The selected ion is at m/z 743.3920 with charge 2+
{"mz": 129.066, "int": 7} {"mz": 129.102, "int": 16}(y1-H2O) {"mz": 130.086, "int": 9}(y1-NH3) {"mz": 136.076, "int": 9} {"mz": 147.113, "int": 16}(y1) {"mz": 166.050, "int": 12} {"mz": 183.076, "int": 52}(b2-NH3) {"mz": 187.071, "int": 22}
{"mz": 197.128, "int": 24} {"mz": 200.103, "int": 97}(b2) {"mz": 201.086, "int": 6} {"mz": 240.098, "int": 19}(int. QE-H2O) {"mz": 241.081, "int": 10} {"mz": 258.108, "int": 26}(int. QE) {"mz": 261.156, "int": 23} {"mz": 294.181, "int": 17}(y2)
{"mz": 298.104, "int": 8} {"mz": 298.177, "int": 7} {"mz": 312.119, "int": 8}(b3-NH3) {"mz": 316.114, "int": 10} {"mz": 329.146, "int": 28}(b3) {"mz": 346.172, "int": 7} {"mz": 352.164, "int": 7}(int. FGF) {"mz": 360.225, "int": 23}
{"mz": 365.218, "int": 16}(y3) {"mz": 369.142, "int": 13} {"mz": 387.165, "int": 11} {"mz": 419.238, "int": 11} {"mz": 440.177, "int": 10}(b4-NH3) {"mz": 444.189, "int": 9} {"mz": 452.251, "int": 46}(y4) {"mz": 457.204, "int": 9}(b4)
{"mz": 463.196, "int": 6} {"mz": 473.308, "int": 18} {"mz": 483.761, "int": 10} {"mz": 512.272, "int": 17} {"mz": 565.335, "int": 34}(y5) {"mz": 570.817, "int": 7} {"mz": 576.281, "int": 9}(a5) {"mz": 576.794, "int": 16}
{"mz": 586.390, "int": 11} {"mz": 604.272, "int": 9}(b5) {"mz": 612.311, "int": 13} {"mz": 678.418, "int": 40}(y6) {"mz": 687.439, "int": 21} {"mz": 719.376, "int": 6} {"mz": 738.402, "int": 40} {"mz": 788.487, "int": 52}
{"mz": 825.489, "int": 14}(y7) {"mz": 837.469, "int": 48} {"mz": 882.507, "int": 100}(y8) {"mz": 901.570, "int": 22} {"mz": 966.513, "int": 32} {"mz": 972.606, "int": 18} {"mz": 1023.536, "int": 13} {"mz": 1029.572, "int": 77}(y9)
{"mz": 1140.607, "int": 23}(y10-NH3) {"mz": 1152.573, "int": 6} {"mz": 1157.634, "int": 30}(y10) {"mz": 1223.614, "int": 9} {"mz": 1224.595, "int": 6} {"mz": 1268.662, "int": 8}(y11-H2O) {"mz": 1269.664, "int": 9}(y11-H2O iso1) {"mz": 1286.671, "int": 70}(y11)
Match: AQEQFGFLLSAFK
Certainty: near certain
Competing matches: none in contention
Molecular formula: C71H104N16O19; Theoretical neutral mass: 1484.7664 Da; Precursor mass error: +2.1 ppm; Intensity explained: 58%; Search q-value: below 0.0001; Taxon: Enterocloster citroniae; Neutral mass: 1484.769 Da

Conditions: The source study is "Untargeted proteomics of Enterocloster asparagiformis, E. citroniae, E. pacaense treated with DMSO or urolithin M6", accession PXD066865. Sample conditions: material: cell lysate; treatment: vehicle (DMSO); time: 4 h. The proteins underwent trypsin digestion. Mass spectrometer used: Orbitrap Fusion.